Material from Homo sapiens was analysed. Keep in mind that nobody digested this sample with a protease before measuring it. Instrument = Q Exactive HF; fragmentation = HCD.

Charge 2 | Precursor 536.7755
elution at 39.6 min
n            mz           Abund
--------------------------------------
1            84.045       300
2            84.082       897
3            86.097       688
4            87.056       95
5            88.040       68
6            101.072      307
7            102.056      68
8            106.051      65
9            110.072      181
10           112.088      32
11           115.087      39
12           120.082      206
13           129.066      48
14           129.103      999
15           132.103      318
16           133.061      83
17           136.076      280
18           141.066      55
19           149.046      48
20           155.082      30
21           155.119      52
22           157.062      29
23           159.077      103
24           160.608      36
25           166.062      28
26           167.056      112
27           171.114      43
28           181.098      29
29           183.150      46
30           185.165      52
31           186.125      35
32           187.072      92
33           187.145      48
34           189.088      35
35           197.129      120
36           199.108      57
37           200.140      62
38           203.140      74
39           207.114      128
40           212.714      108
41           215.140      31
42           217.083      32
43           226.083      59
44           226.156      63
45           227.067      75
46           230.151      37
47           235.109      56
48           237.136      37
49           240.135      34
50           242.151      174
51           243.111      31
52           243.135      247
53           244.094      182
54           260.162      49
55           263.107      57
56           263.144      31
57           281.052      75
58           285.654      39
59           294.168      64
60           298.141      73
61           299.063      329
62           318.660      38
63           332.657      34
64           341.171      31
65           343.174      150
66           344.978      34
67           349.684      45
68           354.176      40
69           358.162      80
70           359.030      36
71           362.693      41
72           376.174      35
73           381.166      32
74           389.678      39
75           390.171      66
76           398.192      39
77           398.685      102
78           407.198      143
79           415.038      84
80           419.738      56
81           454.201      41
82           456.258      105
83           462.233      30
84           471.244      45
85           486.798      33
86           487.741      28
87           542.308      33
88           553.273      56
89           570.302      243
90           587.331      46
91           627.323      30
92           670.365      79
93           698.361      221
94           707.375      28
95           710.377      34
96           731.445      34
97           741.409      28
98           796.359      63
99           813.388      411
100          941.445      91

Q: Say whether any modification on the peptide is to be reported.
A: No, none.

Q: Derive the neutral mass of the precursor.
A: Using (m/z − 1.00728) × 2, the mass is 1071.536 Da.

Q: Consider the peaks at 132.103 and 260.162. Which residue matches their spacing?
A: The observed gap, 128.059, agrees with the residue mass of glutamine (Q), 128.059.

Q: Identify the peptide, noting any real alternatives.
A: GERLNQDQL, firm

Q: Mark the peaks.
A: 132.103 [y1] | 260.162 [y2] | 187.072 [b2] | 343.174 [b3] | 456.258 [b4] | 570.302 [b5] | 285.654 [b5++] | 698.361 [b6] | 349.684 [b6++] | 813.388 [b7] | 407.198 [b7++] | 941.445 [b8] | 242.151 [y2-H2O] | 243.135 [y2-NH3] | 358.162 [y3-NH3] | 553.273 [b5-NH3] | 341.171 [b6-NH3++] | 796.359 [b7-NH3] | 398.192 [b7-H2O++] | 398.685 [b7-NH3++] | 159.077 [a2] | 542.308 [a5] | 670.365 [a6] | 84.045 [Imm-E-H2O] | 86.097 [Imm-L/I] | 87.056 [Imm-N] | 88.040 [Imm-D] | 101.072 [Imm-Q] | 102.056 [Imm-E] | 112.088 [Imm-R-NH3]

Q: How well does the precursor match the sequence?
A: Referenced to the computed m/z of 536.7727, the error is +5.2 ppm.